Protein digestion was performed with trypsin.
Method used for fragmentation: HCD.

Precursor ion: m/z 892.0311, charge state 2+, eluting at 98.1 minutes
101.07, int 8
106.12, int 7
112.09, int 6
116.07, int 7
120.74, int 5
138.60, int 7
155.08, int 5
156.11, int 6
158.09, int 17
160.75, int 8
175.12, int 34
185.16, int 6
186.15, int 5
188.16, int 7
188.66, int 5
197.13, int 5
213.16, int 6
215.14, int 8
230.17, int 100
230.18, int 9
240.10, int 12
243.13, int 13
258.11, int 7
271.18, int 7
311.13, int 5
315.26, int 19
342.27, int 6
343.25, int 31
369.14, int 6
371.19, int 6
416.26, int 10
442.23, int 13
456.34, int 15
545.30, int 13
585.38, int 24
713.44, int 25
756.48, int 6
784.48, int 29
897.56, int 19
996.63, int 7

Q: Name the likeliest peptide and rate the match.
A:
- [+229.1629]-LLEQALVIEEQLR [99%]

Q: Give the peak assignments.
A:
101.07 → immonium Q
112.09 → immonium R-17
158.09 → y1-17
175.12 → y1
185.16 → LV-28 internal
213.16 → LV internal
215.14 → LE-28 internal
230.17 → intact tag
240.10 → EQ-18 internal
243.13 → LE internal
258.11 → EQ internal
271.18 → y2-17
315.26 → a1
343.25 → b1
371.19 → LEQ internal
416.26 → y3
442.23 → LEQA internal
456.34 → b2
545.30 → y4
585.38 → b3
713.44 → b4
756.48 → a5
784.48 → b5
897.56 → b6
996.63 → b7

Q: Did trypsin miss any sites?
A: No site was missed.